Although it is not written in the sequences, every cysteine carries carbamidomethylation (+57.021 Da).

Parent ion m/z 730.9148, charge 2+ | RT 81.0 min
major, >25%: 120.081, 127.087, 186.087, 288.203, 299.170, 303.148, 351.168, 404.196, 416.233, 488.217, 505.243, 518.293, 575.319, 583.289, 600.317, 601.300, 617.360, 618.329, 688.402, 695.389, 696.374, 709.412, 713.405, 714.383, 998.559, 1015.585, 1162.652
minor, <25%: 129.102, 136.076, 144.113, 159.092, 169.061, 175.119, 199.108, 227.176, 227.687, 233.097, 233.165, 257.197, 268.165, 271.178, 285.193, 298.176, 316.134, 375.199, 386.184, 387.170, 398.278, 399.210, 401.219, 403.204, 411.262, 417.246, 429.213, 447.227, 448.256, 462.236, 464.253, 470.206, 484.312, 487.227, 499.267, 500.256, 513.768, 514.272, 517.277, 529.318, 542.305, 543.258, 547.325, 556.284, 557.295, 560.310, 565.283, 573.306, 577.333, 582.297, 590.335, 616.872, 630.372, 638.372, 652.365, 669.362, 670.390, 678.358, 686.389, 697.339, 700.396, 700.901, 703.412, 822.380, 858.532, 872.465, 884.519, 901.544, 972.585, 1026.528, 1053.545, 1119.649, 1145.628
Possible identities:
#1 ANLFNK[Carbamyl]LVTELR, probability 90%
Chemical formula: C65H109N19O19
Monoisotopic mass: 1459.8147 Da
Matched intensity: 29%
Bonds covered: 10 of 11
Protein: Apolipoprotein B-100 (APOB, P04114)
Residues: 345-356
Neutral mass: 1459.815 Da
Order not fixed by the main ion series: K6-L7
Interpreted peaks: [(175.119, "y1"), (288.203, "y2"), (417.246, "y3"), (518.293, "y4"), (617.360, "y5"), (901.544, "y7"), (1015.585, "y8"), (1162.652, "y9"), (638.372, "y10++"), (695.389, "y11++"), (186.087, "b2"), (299.170, "b3"), (884.519, "y7-NH3"), (998.559, "y8-NH3"), (1145.628, "y9-NH3"), (686.389, "y11-H2O++"), (169.061, "b2-NH3"), (429.213, "b4-NH3"), (543.258, "b5-NH3"), (271.178, "a3"), (375.199, "internal NLF"), (120.081, "imm(F)")]

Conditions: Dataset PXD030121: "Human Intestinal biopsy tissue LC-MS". The sample is from Homo sapiens. Sample details: material: colon biopsy tissue; clinical group: severe ulcerative colitis; treatment: none (no infliximab history). The proteins underwent trypsin digestion. Note that the data were acquired on Orbitrap Exploris 480 with HCD fragmentation.